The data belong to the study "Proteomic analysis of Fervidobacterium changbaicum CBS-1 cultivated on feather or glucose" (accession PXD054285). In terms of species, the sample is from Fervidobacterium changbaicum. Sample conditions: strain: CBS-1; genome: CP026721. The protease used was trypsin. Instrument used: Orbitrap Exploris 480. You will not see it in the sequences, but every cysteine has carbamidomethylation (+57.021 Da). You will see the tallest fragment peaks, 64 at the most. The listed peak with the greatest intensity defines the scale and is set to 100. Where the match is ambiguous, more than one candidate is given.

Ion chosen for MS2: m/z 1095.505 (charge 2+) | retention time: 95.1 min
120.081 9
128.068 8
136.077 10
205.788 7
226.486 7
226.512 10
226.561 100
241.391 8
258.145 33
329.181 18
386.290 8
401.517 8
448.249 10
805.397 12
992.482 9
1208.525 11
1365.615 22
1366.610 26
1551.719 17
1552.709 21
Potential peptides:
- SGLAFYWGTSEWSAEEIEK: 90%
Molecular formula: C101H140N22O33 | Monoisotopic mass: 2188.9953 Da | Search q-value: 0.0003 | Measured neutral mass: 2188.995 Da
Matched peaks: 120.081 is imm. F; 136.077 is imm. Y; 258.145 is b3; 329.181 is b4; 805.397 is y7; 1365.615 is y12; 1366.610 is y12 isotope; 1551.719 is y13; 1552.709 is y13 isotope